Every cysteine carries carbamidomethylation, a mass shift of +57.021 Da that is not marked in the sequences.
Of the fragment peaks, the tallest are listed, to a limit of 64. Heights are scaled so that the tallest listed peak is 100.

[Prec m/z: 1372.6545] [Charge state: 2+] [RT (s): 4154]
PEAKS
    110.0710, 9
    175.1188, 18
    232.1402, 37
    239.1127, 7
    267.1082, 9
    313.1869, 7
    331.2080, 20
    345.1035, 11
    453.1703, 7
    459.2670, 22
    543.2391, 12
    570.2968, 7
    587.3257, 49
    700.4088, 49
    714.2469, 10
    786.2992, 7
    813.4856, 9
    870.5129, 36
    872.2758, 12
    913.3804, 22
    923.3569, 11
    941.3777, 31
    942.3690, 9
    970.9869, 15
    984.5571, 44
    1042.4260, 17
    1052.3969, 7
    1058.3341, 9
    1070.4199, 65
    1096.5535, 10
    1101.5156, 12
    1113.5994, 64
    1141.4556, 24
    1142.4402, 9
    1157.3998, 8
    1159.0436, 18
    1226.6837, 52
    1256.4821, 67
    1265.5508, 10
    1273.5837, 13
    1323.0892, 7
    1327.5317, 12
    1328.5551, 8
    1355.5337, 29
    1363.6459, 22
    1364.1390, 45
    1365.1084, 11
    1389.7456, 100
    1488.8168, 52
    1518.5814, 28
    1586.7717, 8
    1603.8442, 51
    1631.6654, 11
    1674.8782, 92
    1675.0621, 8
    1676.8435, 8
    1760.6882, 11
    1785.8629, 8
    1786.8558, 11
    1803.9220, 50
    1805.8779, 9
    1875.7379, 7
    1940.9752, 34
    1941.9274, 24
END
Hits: {"VVNDDCTHEADVYIENGIIQQVGR": "99%"}
Modifications: only the fixed ones
Elemental formula: C115H182N34O42S
Error: +2.7 ppm
Backbone bonds with an ion: 21 of 23
Organism: Homo sapiens
Peak assignments: Imm-H (110.0710) | y1 (175.1188) | y2 (232.1402) | int(TH) (239.1127) | int(HE) (267.1082) | b3 (313.1869) | y3 (331.2080) | int(NDD) (345.1035) | int(HEAD) (453.1703) | y4 (459.2670) | b5 (543.2391) | y5-NH3 (570.2968) | y5 (587.3257) | y6 (700.4088) | y7 (813.4856) | y8 (870.5129) | a8 (913.3804) | b8 (941.3777) | y17(2+) (970.9869) | y9 (984.5571) | a9 (1042.4260) | b9 (1070.4199) | y10 (1113.5994) | b10 (1141.4556) | y20(2+) (1159.0436) | y11 (1226.6837) | b11 (1256.4821) | y22(2+) (1273.5837) | precursor-H2O(2+) (1363.6459) | precursor-NH3(2+) (1364.1390) | y12 (1389.7456) | y13 (1488.8168) | y14 (1603.8442) | y15 (1674.8782) | y16 (1803.9220) | y17 (1940.9752)

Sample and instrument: The origin of the sample is Homo sapiens. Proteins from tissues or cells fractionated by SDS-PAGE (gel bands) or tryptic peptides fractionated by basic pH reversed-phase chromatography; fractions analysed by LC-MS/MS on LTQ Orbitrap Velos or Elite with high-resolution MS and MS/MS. Sample conditions: clinical group: histologically normal; time: adult; material: retina; extract: basic reversed-phase peptide fractionation; method: basic reversed-phase fractionation, LTQ Orbitrap Elite; fraction: 05. The peptides come from proteins digested with trypsin. Fragmentation type: HCD.